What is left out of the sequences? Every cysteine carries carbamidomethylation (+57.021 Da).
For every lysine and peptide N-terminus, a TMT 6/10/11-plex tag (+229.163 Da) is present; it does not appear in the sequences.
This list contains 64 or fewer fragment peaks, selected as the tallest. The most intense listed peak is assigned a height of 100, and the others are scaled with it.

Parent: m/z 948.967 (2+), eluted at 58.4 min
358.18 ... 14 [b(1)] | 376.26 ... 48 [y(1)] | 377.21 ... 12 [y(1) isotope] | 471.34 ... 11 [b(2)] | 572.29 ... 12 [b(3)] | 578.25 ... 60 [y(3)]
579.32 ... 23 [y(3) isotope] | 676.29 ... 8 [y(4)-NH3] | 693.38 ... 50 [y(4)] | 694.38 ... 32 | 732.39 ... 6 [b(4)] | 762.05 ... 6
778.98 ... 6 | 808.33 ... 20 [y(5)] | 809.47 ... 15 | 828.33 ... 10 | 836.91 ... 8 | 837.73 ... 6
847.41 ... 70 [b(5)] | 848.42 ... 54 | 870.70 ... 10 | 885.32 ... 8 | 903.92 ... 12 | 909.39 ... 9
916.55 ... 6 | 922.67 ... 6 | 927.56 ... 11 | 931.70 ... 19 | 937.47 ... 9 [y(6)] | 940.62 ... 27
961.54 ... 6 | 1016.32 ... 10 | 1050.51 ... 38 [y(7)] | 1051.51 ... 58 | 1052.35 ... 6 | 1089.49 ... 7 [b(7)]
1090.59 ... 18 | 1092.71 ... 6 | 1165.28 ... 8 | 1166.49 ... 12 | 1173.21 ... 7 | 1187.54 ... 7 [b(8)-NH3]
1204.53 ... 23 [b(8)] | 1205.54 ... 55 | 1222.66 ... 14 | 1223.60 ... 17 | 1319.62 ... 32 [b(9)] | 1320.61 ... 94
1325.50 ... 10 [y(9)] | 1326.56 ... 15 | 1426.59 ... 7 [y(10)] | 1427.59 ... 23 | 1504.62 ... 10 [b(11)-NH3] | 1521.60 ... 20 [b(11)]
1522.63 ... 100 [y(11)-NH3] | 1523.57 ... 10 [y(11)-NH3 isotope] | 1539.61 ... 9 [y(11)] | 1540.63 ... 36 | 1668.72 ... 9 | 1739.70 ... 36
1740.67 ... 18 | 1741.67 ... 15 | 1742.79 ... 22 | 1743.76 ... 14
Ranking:
1. QLTCDLEDDSDK [99%]
Mods: only the fixed ones
Chemical formula: C72[13C]8H131N17[15N]2O31S
Explained intensity: 45%
Cleavages seen: 10 of 11
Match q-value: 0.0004
Protein: MAX gene-associated protein (MGA, Q8IWI9)
Position in protein: 1292-1303
Observed mass: 1895.919 Da
Order taken from the database: S10-D11

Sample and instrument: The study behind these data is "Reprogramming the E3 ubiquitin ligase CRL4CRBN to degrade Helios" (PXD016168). The material is from Homo sapiens. Conditions of this sample: run type: fraction series; strain: Jurkat; material: cells; health: T-cell acute lymphoblastic leukemia cell line; time: 4 hours; tmt channels: vehicle (DMSO) x3, ALV1 1 µM, ALV2 1 µM; fraction: 2. Proteins were cut into peptides with trypsin. Fragment spectra were generated by CID and measured on Orbitrap Fusion Lumos. Low-resolution MS/MS; allow 0.5 m/z on fragment masses.